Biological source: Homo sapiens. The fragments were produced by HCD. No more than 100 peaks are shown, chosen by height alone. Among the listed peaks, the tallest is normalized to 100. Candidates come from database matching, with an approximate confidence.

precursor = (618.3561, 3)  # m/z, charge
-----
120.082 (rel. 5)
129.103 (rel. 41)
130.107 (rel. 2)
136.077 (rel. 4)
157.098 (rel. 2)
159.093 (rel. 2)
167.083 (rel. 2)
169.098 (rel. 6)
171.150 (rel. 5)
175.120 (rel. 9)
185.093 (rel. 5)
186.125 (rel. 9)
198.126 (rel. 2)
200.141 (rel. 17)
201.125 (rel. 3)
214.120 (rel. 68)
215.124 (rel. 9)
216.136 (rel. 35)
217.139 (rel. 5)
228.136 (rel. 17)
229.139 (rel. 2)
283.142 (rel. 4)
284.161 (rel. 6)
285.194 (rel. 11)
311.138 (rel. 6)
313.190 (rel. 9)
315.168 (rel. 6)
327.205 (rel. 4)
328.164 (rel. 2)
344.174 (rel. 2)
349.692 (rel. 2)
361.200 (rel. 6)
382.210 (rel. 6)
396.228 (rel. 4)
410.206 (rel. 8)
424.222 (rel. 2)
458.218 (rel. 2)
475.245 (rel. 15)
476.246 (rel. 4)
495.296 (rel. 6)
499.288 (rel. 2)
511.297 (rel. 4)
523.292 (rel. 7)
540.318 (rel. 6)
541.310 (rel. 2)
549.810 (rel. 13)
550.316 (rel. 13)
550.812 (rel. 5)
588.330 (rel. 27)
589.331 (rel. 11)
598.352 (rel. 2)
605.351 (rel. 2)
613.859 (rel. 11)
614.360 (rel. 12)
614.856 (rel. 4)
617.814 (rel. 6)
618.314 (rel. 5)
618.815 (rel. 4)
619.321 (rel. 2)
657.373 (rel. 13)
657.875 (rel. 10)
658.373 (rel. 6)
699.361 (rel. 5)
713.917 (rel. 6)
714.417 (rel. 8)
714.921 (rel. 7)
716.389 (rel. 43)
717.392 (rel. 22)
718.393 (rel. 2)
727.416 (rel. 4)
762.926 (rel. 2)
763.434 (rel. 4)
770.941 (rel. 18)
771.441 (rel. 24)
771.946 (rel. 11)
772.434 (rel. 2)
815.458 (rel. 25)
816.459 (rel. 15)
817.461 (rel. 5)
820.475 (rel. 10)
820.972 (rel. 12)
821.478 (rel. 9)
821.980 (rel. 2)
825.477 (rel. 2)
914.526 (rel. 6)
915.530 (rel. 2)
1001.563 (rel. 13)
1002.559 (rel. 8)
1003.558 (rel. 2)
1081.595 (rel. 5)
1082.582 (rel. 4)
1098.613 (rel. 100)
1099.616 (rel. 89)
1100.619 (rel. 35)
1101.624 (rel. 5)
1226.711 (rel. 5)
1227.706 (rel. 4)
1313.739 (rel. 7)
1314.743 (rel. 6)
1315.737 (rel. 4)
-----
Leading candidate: GGVVNISKPSVVQLNWR
P(correct): 0.99
Modifications: none
Formula: C83H137N25O23
Theoretical neutral mass: 1852.0319 Da
Mass error: +7.8 ppm
Matched intensity: 90%
Bonds covered: 14 of 16
Precursor neutral mass: 1852.046 Da
Interpreted peaks: y1 = 175.120 | y2 = 361.200 | y3 = 475.245 | y4 = 588.330 | y5 = 716.389 | y6 = 815.458 | y7 = 914.526 | y8 = 1001.563 | y9 = 1098.613 | y9^2 = 549.810 | y10 = 1226.711 | y10^2 = 613.859 | y11 = 1313.739 | y11^2 = 657.373 | y12^2 = 713.917 | y13^2 = 770.941 | y14^2 = 820.475 | b3 = 214.120 | b4 = 313.190 | b6 = 540.318 | y2-NH3 = 344.174 | y3-NH3 = 458.218 | y5-NH3 = 699.361 | y9-NH3 = 1081.595 | y10-NH3^2 = 605.351 | b5-NH3 = 410.206 | b6-NH3 = 523.292 | a3 = 186.125 | a4 = 285.194 | int(GV-CO) = 129.103 | int(GV) = 157.098 | int(PS-H2O) = 167.083 | int(PS) = 185.093 | int(SK-H2O) = 198.126 | int(NI-CO) = 200.141 | int(IS) = 201.125 | int(SK) = 216.136 | int(NI) = 228.136 | int(PSV) = 284.161 | int(NIS) = 315.168 | int(VNI) = 327.205 | immonium W = 159.093 | int(GV-CO) 13C = 130.107 | b3 13C = 215.124 | int(SK) 13C = 217.139 | int(NI) 13C = 229.139 | y3 13C = 476.246 | y9^2 13C = 550.316 | y9^2 13C2 = 550.812 | y4 13C = 589.331 | y10^2 13C = 614.360 | y11^2 13C = 657.875 | y11^2 13C2 = 658.373 | y12^2 13C = 714.417 | y12^2 13C2 = 714.921 | y5 13C = 717.392 | y5 13C2 = 718.393 | y13^2 13C = 771.441 | y13^2 13C2 = 771.946 | y6 13C = 816.459 | y6 13C2 = 817.461 | y14^2 13C = 820.972 | y14^2 13C2 = 821.478 | y14^2 13C3 = 821.980 | y7 13C = 915.530 | y8 13C = 1002.559 | y8 13C2 = 1003.558 | y9 13C = 1099.616 | y9 13C2 = 1100.619 | y9 13C3 = 1101.624 | y10 13C = 1227.706 | y11 13C = 1314.743 | y11 13C2 = 1315.737